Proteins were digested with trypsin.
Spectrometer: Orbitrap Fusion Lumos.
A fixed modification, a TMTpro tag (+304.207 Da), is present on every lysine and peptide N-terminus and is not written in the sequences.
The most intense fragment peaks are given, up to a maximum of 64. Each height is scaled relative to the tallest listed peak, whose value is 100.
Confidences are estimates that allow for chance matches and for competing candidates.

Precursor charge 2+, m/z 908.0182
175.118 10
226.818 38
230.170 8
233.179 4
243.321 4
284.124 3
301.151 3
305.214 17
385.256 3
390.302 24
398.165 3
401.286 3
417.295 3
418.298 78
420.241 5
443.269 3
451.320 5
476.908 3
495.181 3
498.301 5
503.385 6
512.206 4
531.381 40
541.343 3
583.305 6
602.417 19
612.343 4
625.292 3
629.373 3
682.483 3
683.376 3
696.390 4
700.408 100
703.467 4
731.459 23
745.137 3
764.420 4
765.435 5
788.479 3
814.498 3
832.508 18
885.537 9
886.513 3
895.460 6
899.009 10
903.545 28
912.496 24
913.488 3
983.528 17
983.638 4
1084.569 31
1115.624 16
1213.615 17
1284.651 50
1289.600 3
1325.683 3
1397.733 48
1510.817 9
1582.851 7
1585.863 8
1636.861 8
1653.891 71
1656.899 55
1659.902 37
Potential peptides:
#1 LIAETAPDANNLLR (prob. 0.99)
Molecular formula: C73[13C]7H136N20[15N]2O25
Calculated mass: 1814.0223 Da
Intensity explained: 65%
Cleavages seen: 10 of 13
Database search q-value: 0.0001
Explained peaks: 175.118 y1 | 284.124 internal APD | 305.214 cleaved tag | 390.302 a1 | 398.165 internal PDAN | 401.286 y3 | 418.298 b1 | 498.301 y4-17 | 503.385 a2 | 512.206 internal PDANN | 531.381 b2 | 602.417 b3 | 612.343 y5-17 | 625.292 internal PDANNL | 629.373 y5 | 683.376 y6-17 | 700.408 y6 | 703.467 a4 | 731.459 b4 | 814.498 b5-18 | 832.508 b5 | 885.537 b6-18 | 895.460 y8-17 | 899.009 precursor-18^2 | 903.545 b6 | 983.528 y9 | 1084.569 y10 | 1115.624 b8 | 1213.615 y11 | 1284.651 y12 | 1397.733 y13 | 1510.817 b12-17